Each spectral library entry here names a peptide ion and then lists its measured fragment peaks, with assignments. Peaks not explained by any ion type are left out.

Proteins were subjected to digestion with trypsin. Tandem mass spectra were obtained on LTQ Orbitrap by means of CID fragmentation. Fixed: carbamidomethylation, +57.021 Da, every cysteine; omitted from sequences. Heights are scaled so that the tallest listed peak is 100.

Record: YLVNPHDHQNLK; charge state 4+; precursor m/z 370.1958
136.0760|18 <imm. Y>
185.1653|8 <internal LV-CO>
213.1600|2 <internal LV>
214.1190|12 <internal VN>
249.1604|75 <a2>
251.6525|2 <y4++>
277.1551|12 <b2>
320.1827|3 <y5++>
326.1607|2 <b8+++>
330.1708|6 <y8+++>
377.6963|1 <y6++>
401.2084|100 <y10+++>
437.2207|1 <y7-H2O++>
438.9029|19 <y11+++>
446.2259|17 <y7++>
485.7471|9 <y8-H2O++>
488.7362|4 <b8++>
494.7525|90 <y8++>
502.2986|2 <y4>
542.7681|4 <y9-H2O++>
543.2565|1 <y9-NH3++>
551.7738|28 <y9++>
601.3078|4 <y10++>
639.3580|1 <y5>
Posterior probability: 99%